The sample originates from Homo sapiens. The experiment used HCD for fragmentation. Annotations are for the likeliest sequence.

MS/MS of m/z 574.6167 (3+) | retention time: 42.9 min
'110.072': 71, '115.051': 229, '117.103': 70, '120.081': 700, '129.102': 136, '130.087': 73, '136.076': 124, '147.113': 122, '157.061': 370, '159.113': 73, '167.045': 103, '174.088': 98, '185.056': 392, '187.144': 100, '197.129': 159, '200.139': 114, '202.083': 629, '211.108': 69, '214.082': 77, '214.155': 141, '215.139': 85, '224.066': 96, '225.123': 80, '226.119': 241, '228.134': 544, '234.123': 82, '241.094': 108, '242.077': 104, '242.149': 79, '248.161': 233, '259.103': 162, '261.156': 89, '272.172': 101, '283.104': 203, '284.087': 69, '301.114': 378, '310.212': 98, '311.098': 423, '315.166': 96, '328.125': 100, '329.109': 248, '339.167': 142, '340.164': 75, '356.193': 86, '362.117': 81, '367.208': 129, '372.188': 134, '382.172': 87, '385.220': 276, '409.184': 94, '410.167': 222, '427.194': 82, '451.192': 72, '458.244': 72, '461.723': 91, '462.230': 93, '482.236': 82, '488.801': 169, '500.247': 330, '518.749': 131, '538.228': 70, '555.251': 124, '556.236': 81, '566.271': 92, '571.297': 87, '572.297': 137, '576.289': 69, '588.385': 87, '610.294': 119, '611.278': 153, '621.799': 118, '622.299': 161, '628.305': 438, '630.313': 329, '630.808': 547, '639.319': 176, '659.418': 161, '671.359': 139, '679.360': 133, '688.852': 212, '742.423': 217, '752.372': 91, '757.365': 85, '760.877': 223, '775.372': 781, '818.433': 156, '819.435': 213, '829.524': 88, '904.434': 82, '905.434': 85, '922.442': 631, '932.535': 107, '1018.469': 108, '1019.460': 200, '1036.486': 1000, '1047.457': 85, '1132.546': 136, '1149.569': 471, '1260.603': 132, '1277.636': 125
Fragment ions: 147.113 -> y1, 248.161 -> y2, 385.220 -> y3, 500.247 -> y4, 628.305 -> y5, 775.372 -> y6, 922.442 -> y7, 461.723 -> y7^2+, 1036.486 -> y8, 518.749 -> y8^2+, 1149.569 -> y9, 1277.636 -> y10, 639.319 -> y10^2+, 688.852 -> y11^2+, 760.877 -> y13^2+, 202.083 -> b2, 259.103 -> b3, 129.102 -> y1-18, 130.087 -> y1-17, 367.208 -> y3-18, 482.236 -> y4-18, 610.294 -> y5-18, 611.278 -> y5-17, 757.365 -> y6-18, 904.434 -> y7-18, 1018.469 -> y8-18, 1019.460 -> y8-17, 1132.546 -> y9-17, 1260.603 -> y10-17, 630.313 -> y10-18^2+, 630.808 -> y10-17^2+, 752.372 -> y13-17^2+, 185.056 -> b2-17, 241.094 -> b3-18, 242.077 -> b3-17, 328.125 -> b4-18, 329.109 -> b4-17, 427.194 -> b5-18, 555.251 -> b6-18, 556.236 -> b6-17, 174.088 -> a2, 200.139 -> internal VQ-28, 214.155 -> internal QI-28, 228.134 -> internal VQ, 242.149 -> internal QI, 315.166 -> internal SVQ, 356.193 -> internal QIN, 372.188 -> internal GSVQ, 538.228 -> internal FFQD, 110.072 -> imm. H, 120.081 -> imm. F, 905.434 -> y7-18 M+1
Best match: SNGSVQINFFQDHTK
Conf.: 90%
Molecular formula: C75H112N22O25; Mass error: +6.6 ppm; Intensity explained: 65%; Bond coverage: 13 of 14; Protein's organism: Homo sapiens; Observed mass: 1720.828 Da